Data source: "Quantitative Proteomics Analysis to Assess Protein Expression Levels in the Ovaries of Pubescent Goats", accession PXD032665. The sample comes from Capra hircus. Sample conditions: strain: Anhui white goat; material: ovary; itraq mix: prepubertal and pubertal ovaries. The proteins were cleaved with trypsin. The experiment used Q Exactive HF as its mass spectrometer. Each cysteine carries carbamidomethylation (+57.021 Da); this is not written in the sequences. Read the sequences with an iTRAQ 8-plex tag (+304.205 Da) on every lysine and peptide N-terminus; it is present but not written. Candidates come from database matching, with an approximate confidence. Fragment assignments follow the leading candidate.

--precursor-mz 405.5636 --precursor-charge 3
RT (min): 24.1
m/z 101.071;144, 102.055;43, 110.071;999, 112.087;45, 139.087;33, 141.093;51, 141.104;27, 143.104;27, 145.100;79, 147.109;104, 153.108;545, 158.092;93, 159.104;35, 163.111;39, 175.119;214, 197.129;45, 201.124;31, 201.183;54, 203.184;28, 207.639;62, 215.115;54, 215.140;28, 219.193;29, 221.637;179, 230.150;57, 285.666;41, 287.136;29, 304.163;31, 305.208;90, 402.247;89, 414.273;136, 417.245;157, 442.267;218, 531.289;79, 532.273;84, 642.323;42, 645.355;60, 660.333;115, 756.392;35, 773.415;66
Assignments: 175.12 y1, 304.16 y2, 417.25 y3, 532.27 y4, 645.36 y5, 773.42 y6, 442.27 b1, 221.64 b1²⁺, 285.67 b2²⁺, 158.09 y1-NH3, 287.14 y2-NH3, 756.39 y6-NH3, 414.27 a1, 101.07 immonium Q, 102.06 immonium E, 110.07 immonium H, 112.09 immonium R-NH3
Candidate: HQLDLER - 0.99
Modifications: only the fixed ones
Error: -2.6 ppm
Backbone bonds with an ion: 6 of 6
Observed mass: 1213.669 Da
Order taken from the database: none